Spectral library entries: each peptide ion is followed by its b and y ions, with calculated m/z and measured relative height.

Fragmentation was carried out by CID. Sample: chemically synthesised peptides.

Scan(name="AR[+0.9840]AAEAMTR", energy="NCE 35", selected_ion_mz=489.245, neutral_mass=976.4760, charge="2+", m_z=[175.119, 186.106, 229.130, 276.167, 300.167, 304.147, 371.204, 375.184, 407.207, 478.244, 500.246, 571.283, 607.287, 678.324, 702.324, 749.361, 803.372], relInt=[100, 490, 909, 330, 749, 20, 190, 140, 280, 370, 50, 30, 360, 659, 20, 999, 30], ion=["y1", "b4^2", "b2", "y2", "b3", "y5^2", "b4", "y7^2", "y3", "y4", "b5", "b6", "y5", "y6", "b7", "y7", "b8"])

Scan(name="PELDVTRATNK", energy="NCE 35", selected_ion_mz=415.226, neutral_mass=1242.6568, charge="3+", m_z=[147.113, 227.103, 340.187, 395.233, 406.219, 433.241, 441.738, 452.746, 455.214, 492.261, 509.288, 549.283, 554.282, 573.809, 655.330, 690.389, 789.458], relInt=[20, 180, 50, 310, 100, 20, 30, 110, 140, 50, 999, 40, 30, 350, 10, 20, 10], ion=["y1", "b2", "b3", "y7^2", "b7^2", "y4", "b8^2", "y8^2", "b4", "b9^2", "y9^2", "b10^2", "b5", "y10^2", "b6", "y6", "y7"])

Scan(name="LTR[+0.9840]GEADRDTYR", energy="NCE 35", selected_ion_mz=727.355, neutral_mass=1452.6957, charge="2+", m_z=[338.182, 439.230, 448.715, 513.236, 541.747, 554.257, 620.289, 640.299, 670.813, 710.358, 744.352, 896.422, 900.453, 1015.480, 1025.465, 1082.486, 1116.528, 1279.591], relInt=[30, 450, 70, 20, 999, 60, 20, 10, 20, 420, 40, 30, 10, 330, 20, 100, 20, 50], ion=["y2", "y3", "y7^2", "y8^2", "y9^2", "y4", "y10^2", "b11^2", "y11^2", "y5", "b7", "y7", "b8", "b9", "y8", "y9", "b10", "b11"])

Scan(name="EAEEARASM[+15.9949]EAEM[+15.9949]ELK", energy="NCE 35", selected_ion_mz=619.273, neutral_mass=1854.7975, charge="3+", m_z=[201.087, 260.197, 330.130, 333.162, 368.681, 389.239, 422.693, 433.202, 459.172, 496.211, 506.720, 536.275, 550.236, 560.732, 585.755, 596.251, 663.805, 665.317, 699.324, 734.290, 736.355, 757.348, 763.845, 798.811, 828.366, 844.380, 855.353, 863.885, 865.397, 1012.433, 1099.465], relInt=[20, 70, 80, 40, 90, 50, 40, 50, 10, 30, 180, 190, 180, 40, 230, 60, 669, 999, 919, 10, 340, 10, 639, 80, 260, 10, 30, 20, 400, 80, 20], ion=["b2", "y2", "b3", "y5^2", "y6^2", "y3", "b8^2", "y7^2", "b4", "b9^2", "y8^2", "y4", "y9^2", "b10^2", "y10^2", "b11^2", "y11^2", "y5", "y12^2", "b13^2", "y6", "b7", "y13^2", "b14^2", "y14^2", "b8", "b15^2", "y15^2", "y7", "y8", "y9"])

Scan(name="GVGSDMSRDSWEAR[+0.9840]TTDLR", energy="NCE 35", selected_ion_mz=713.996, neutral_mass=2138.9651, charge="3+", m_z=[288.203, 301.151, 381.709, 395.679, 403.230, 416.178, 417.227, 481.749, 496.709, 504.278, 547.218, 574.788, 589.748, 605.325, 618.304, 634.250, 654.270, 675.818, 689.788, 753.868, 762.410, 768.331, 790.351, 797.384, 818.855, 833.448, 862.905, 869.378, 905.378, 920.418, 926.892, 962.490, 963.934, 983.434, 992.410, 1148.569, 1178.490, 1307.532, 1378.569], relInt=[599, 20, 50, 10, 270, 50, 110, 40, 30, 460, 50, 80, 150, 999, 30, 20, 739, 90, 440, 60, 280, 659, 60, 180, 360, 350, 80, 180, 250, 70, 819, 170, 110, 450, 849, 20, 150, 110, 60], ion=["y2", "b4", "y6^2", "b8^2", "y3", "b5", "y7^2", "y8^2", "b10^2", "y4", "b6", "y9^2", "b11^2", "y5", "y10^2", "b7", "b12^2", "y11^2", "b13^2", "y12^2", "y6", "b14^2", "b8", "y13^2", "b15^2", "y7", "y14^2", "b16^2", "b9", "y15^2", "b17^2", "y8", "y16^2", "b18^2", "b10", "y9", "b11", "b12", "b13"])

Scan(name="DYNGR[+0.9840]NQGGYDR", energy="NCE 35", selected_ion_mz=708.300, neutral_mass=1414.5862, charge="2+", m_z=[279.098, 290.146, 393.140, 450.162, 453.209, 453.689, 510.231, 512.234, 567.252, 569.255, 607.247, 650.787, 695.311, 721.290, 809.354, 849.349, 906.370, 963.391, 966.439, 1023.460, 1126.455, 1137.503, 1241.482], relInt=[70, 310, 100, 140, 200, 30, 280, 150, 969, 809, 220, 460, 340, 50, 999, 300, 80, 80, 140, 529, 210, 70, 200], ion=["b2", "y2", "b3", "b4", "y3", "b8^2", "y4", "y9^2", "y5", "y10^2", "b5", "y11^2", "y6", "b6", "y7", "b7", "b8", "b9", "y8", "y9", "b10", "y10", "b11"])

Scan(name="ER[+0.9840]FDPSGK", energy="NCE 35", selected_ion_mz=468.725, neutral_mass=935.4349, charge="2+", m_z=[204.134, 252.127, 287.135, 291.166, 325.661, 388.219, 404.203, 434.203, 503.246, 549.230, 650.314], relInt=[30, 60, 30, 30, 60, 999, 10, 10, 300, 150, 430], ion=["y2", "y5^2", "b2", "y3", "y6^2", "y4", "y7^2", "b3", "y5", "b4", "y6"])

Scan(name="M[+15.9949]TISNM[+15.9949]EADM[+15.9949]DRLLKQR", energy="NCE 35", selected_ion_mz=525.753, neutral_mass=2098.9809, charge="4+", m_z=[175.119, 249.090, 271.852, 272.682, 303.178, 329.224, 359.206, 362.174, 397.549, 407.275, 421.228, 431.272, 449.206, 464.788, 538.306, 544.357, 551.268, 563.249, 580.279, 595.819, 599.944, 617.973, 631.338, 642.630, 651.656, 695.859, 710.285, 722.281, 769.377, 826.398, 839.327, 869.914], relInt=[20, 90, 110, 20, 10, 20, 50, 70, 20, 30, 90, 40, 40, 40, 40, 10, 120, 30, 999, 330, 40, 789, 450, 40, 180, 290, 50, 30, 30, 20, 20, 20], ion=["y1", "b2", "y6^3", "y4^2", "y2", "y5^2", "y8^3", "b3", "y9^3", "y6^2", "y10^3", "y3", "b4", "y7^2", "y8^2", "y4", "y13^3", "b5", "y14^3", "y9^2", "b15^3", "y15^3", "y10^2", "b16^3", "y16^3", "y11^2", "b6", "b12^2", "y12^2", "y13^2", "b7", "y14^2"])

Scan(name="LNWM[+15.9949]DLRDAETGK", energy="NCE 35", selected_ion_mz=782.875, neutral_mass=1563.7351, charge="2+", m_z=[228.134, 305.182, 414.214, 434.225, 445.241, 473.234, 505.262, 530.748, 561.249, 566.266, 576.272, 620.289, 630.788, 669.311, 676.276, 681.311, 709.822, 726.333, 776.390, 889.474, 945.461, 1004.501, 1060.488, 1131.525, 1151.536, 1260.568, 1337.615, 1361.615, 1418.637], relInt=[20, 629, 90, 80, 50, 20, 609, 10, 50, 50, 60, 200, 40, 709, 200, 50, 10, 310, 60, 689, 160, 210, 729, 200, 110, 999, 80, 320, 190], ion=["b2", "y3", "b3", "y4", "y8^2", "b7^2", "y5", "b8^2", "b4", "b9^2", "y10^2", "y6", "b10^2", "y11^2", "b5", "b11^2", "b12^2", "y12^2", "y7", "y8", "b7", "y9", "b8", "b9", "y10", "b10", "y11", "b11", "b12"])